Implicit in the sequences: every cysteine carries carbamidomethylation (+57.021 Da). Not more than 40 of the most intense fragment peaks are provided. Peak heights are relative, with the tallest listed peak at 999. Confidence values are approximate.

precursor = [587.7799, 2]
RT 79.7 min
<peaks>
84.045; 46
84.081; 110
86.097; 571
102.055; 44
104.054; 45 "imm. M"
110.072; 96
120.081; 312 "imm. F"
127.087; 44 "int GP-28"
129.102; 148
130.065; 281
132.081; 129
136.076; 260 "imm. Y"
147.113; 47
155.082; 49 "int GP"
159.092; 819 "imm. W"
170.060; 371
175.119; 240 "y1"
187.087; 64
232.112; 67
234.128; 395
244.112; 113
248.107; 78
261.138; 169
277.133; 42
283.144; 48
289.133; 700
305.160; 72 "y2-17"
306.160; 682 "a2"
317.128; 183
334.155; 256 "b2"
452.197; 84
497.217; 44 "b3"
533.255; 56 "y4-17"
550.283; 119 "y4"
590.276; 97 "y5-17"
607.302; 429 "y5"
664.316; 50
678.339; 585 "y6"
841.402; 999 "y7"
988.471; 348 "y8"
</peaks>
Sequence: WFYAGPMFR [almost certain]
Matched intensity: 59%
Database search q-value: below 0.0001
Neutral mass: 1173.545 Da
Order not shown by the fragments: P6-F8

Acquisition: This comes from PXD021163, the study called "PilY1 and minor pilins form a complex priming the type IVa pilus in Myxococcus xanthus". The material is from Myxococcus xanthus DK 1622. Experimental condition: strain: DK1622 derivative. Cleaved with trypsin. Instrument: Q Exactive.